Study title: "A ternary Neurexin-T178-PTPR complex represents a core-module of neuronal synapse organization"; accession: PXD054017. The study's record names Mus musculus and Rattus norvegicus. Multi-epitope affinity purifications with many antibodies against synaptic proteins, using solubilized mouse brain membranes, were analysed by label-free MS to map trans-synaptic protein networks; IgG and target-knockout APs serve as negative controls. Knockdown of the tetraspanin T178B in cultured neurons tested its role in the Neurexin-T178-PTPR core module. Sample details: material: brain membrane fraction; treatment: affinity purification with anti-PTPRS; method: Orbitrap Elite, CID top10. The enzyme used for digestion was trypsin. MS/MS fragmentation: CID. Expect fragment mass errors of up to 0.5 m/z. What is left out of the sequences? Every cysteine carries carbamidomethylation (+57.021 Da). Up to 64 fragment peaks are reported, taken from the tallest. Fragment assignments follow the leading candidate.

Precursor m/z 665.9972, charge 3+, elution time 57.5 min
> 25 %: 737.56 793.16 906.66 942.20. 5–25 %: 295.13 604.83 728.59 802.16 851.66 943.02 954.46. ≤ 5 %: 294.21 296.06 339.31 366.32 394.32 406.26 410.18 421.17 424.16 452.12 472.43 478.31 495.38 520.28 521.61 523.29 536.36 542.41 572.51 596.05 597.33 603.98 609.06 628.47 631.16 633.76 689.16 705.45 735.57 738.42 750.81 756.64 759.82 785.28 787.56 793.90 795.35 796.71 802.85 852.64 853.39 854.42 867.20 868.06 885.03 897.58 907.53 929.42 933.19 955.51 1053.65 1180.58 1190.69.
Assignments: y(2)+ = 294.21; y(7)+ = 853.39; y(8)+ = 954.46; y(9)+ = 1053.65; y(10)++ = 596.05; y(13)++ = 737.56; y(14)++ = 793.16; y(16)++ = 906.66; y(17)++ = 942.20; b(5)+ = 523.29; b(9)++ = 472.43; b(11)++ = 572.51; b(16)++ = 851.66; y(3)-NH3+ = 406.26; y(16)-H2O++ = 897.58; b(3)-H2O+ = 295.13; b(4)-H2O+ = 394.32; y(7)+ isotope = 854.42; y(8)+ isotope = 955.51
Peptide matches:
1. LAQVE[Dehydrated]PGEHVTGMELEFK, probability 65%
Neutral mass: 1994.970 Da